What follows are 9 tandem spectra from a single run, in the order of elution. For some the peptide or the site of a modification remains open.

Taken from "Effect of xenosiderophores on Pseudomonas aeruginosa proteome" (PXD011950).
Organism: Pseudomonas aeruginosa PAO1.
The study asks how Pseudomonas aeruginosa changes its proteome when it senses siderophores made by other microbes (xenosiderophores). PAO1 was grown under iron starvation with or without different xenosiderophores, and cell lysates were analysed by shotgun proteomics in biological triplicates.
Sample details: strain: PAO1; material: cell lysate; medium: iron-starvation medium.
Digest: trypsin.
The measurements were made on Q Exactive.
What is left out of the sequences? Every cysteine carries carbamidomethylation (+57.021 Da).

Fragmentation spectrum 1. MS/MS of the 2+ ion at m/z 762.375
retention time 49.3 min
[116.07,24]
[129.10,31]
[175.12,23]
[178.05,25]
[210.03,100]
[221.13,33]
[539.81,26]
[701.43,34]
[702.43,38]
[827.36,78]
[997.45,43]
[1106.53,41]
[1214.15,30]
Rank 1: KAQAQGISADSYER - low, 60%
Labelled peaks: 175.12 is y1; 827.36 is y7; 997.45 is y9

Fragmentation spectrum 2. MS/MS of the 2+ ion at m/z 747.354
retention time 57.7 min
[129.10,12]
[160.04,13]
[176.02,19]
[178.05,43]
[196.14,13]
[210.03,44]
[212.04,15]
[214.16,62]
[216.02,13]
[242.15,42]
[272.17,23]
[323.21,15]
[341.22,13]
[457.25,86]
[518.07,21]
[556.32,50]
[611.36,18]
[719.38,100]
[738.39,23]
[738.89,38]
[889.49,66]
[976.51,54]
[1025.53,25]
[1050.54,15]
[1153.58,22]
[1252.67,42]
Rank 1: SSDNNSGIYVGQPR - low, 45%; SSDNNSGLYVGQPR - low, 45%
Labelled peaks for the leading candidate: 272.17 is y2; 457.25 is y4; 556.32 is y5; 719.38 is y6; 889.49 is y8; 976.51 is y9

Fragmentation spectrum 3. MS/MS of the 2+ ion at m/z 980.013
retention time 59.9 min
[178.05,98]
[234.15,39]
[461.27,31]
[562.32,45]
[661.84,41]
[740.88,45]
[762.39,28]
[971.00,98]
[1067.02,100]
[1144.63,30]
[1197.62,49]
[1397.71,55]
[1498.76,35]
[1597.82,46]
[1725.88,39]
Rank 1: TQQATREPLTAAETVQSK - fairly high, 90%
Calculated monoisotopic mass: 1958.0069 Da; Bond coverage: 6 of 17; Taxon: Pseudomonas aeruginosa
Labelled peaks: 234.15 is y2; 461.27 is y4; 562.32 is y5; 762.39 is y7; 1144.63 is y11; 1197.62 is b11; 1397.71 is b13; 1498.76 is b14; 1597.82 is b15; 1725.88 is b16; 740.88 is b14-18(2+); 971.00 is precursor-18(2+)

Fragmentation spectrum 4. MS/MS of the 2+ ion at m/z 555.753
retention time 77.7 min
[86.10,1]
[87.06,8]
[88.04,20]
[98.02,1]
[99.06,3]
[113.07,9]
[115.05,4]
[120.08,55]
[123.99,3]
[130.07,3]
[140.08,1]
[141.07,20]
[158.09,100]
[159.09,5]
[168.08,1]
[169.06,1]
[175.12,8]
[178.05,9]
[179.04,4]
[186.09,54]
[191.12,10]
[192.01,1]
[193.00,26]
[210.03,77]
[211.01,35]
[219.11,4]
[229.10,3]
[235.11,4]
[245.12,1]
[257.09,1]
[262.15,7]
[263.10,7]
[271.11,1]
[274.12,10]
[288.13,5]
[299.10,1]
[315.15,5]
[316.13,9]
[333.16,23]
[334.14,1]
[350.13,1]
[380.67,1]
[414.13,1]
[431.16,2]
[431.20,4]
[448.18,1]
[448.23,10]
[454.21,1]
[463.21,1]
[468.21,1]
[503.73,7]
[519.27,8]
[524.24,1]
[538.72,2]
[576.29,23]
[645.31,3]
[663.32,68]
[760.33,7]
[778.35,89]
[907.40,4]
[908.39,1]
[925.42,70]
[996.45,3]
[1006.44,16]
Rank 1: NAFDSGAWSR - high, 99%
Calculated monoisotopic mass: 1109.4890 Da; Bond coverage: 9 of 9; Taxon: Pseudomonas aeruginosa
Labelled peaks: 175.12 is y1; 262.15 is y2; 448.23 is y3; 519.27 is y4; 576.29 is y5; 663.32 is y6; 778.35 is y7; 925.42 is y8; 463.21 is y8(2+); 996.45 is y9; 186.09 is b2; 333.16 is b3; 448.18 is b4; 245.12 is y2-17; 431.20 is y3-17; 645.31 is y6-18; 760.33 is y7-18; 380.67 is y7-18(2+); 907.40 is y8-18; 908.39 is y8-17; 454.21 is y8-18(2+); 168.08 is b2-18; 169.06 is b2-17; 315.15 is b3-18; 316.13 is b3-17; 431.16 is b4-17; 87.06 is a1; 158.09 is a2; 191.12 is int. AF-28; 219.11 is int. AF; 235.11 is int. FD-28; 263.10 is int. FD; 274.12 is int. WS; 334.14 is int. AFD; 350.13 is int. FDS; 88.04 is D immonium; 120.08 is F immonium; 159.09 is W immonium

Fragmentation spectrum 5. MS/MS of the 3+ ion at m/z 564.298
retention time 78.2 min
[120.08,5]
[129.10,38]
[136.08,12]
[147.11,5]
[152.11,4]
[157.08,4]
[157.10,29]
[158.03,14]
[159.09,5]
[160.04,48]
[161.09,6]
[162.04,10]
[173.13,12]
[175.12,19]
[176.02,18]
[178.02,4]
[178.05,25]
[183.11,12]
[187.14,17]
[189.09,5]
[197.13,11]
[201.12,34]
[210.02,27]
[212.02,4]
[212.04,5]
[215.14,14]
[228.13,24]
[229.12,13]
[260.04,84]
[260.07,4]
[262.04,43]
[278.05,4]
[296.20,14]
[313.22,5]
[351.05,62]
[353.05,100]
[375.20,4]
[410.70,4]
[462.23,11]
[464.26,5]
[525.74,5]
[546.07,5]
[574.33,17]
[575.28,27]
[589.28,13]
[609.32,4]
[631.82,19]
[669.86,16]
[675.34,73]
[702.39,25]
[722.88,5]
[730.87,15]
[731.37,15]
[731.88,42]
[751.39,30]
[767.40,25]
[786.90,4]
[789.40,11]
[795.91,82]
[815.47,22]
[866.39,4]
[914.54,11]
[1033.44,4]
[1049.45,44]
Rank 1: VGALSIVTESRDESAR picked at isotope +1 - fairly high, 90%
Calculated monoisotopic mass: 1688.8693 Da; Bond coverage: 11 of 15
Labelled peaks: 175.12 is y1; 462.23 is y4; 410.70 is y7(2+); 525.74 is y9(2+); 575.28 is y10(2+); 631.82 is y11(2+); 675.34 is y12(2+); 731.88 is y13(2+); 767.40 is y14(2+); 795.91 is y15(2+); 157.10 is b2; 228.13 is b3; 722.88 is b14(2+); 1033.44 is y9-17; 786.90 is y15-18(2+); 129.10 is a2

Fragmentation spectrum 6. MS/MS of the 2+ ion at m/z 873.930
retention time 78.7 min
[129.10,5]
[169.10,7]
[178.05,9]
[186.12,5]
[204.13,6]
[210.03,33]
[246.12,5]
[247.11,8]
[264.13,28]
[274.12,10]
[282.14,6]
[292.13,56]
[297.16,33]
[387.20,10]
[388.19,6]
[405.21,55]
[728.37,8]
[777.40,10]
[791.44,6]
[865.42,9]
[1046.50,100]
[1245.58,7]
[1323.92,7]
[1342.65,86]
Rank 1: QYLPAQPGDIETTEGK - fairly high, 90%
Calculated monoisotopic mass: 1745.8472 Da; Bond coverage: 6 of 15; Taxon: Pseudomonas aeruginosa
Labelled peaks: 204.13 is y2; 777.40 is y7; 1046.50 is y10; 1245.58 is y12; 1342.65 is y13; 728.37 is y14(2+); 292.13 is b2; 405.21 is b3; 129.10 is y1-18; 186.12 is y2-18; 274.12 is b2-18; 387.20 is b3-18; 388.19 is b3-17; 264.13 is a2; 865.42 is precursor-17(2+); 169.10 is int. PA; 297.16 is int. PAQ

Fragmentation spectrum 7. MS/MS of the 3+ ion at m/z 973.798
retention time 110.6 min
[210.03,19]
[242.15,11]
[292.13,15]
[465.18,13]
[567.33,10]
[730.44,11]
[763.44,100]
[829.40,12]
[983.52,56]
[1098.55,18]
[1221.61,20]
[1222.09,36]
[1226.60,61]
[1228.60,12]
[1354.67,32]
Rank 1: GAYWDSEIKQCQVQGADGYPVYTRK - fairly high, 90%
Calculated monoisotopic mass: 2918.3657 Da; Bond coverage: 8 of 24; Taxon: Pseudomonas aeruginosa
Labelled peaks: 567.33 is y4; 763.44 is y6; 983.52 is y8; 1098.55 is y9; 1226.60 is y11; 1354.67 is y12; 1221.61 is y21(2+); 292.13 is b3; 465.18 is int. YWD

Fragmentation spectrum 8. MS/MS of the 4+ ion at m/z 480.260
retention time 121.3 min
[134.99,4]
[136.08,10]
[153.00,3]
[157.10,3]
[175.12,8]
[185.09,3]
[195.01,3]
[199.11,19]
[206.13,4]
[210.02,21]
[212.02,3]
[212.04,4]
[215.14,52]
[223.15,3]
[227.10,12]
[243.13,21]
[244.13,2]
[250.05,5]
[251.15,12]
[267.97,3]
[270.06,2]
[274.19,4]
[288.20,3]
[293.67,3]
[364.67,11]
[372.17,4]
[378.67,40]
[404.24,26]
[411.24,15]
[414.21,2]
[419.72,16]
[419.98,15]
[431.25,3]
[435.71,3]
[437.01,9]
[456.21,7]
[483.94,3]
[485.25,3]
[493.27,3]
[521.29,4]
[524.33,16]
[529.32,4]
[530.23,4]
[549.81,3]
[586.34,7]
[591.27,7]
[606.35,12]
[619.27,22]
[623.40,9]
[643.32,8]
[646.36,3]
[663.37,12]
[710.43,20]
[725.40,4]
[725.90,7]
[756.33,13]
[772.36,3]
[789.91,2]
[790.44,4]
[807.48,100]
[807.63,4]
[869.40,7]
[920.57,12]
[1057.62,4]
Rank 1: LEPESAAYHLPSVLHVR - high, 99%
Calculated monoisotopic mass: 1917.0108 Da; Bond coverage: 13 of 16; Taxon: Pseudomonas aeruginosa
Labelled peaks: 175.12 is y1; 274.19 is y2; 411.24 is y3; 206.13 is y3(2+); 524.33 is y4; 623.40 is y5; 710.43 is y6; 807.48 is y7; 404.24 is y7(2+); 920.57 is y8; 1057.62 is y9; 529.32 is y9(2+); 646.36 is y11(2+); 431.25 is y11(3+); 725.40 is y13(2+); 483.94 is y13(3+); 789.91 is y14(2+); 419.72 is y15(4+); 243.13 is b2; 215.14 is a2; 157.10 is int. PS-28; 185.09 is int. PS; 199.11 is int. EP-28; 223.15 is int. HL-28; 227.10 is int. EP; 251.15 is int. HL; 372.17 is int. AYH; 414.21 is int. YHL; 456.21 is int. PESAA; 619.27 is int. PESAAY; 136.08 is Y immonium; 725.90 is y13(2+) 13C

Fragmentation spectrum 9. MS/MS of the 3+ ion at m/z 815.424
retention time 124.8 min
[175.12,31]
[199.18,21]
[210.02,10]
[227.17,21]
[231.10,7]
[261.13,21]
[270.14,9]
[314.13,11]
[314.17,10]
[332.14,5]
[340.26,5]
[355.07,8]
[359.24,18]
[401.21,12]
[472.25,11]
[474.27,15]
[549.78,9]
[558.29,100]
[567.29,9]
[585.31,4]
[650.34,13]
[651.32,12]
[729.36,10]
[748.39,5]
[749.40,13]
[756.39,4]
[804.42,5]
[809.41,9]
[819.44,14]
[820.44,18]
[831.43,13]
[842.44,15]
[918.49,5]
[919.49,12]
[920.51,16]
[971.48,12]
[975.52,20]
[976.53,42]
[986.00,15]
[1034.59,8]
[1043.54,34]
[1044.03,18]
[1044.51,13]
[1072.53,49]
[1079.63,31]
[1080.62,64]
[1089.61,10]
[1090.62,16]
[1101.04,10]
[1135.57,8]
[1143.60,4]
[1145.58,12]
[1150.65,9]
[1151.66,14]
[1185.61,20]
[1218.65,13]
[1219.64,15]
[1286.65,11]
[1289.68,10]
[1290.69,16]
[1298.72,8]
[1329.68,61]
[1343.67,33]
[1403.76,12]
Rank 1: ILANFADRLEADQRIEDDLAR - fairly high, 90%
Calculated monoisotopic mass: 2443.2455 Da; Bond coverage: 6 of 20; Taxon: Pseudomonas aeruginosa
Labelled peaks: 175.12 is y1; 359.24 is y3; 474.27 is y4; 558.29 is y9(2+); 651.32 is y11(2+); 227.17 is b2; 1143.60 is b10; 1329.68 is b12; 986.00 is b17(2+); 1135.57 is b20(2+); 549.78 is y9-17(2+); 1101.04 is y19-17(2+); 199.18 is a2; 314.17 is int. LEA
Probable second peptide in the scan: LLLAELGVAYLAPER (2+), giving 340.26 is b3; 401.21 is y3; 748.39 is y6; 975.52 is y9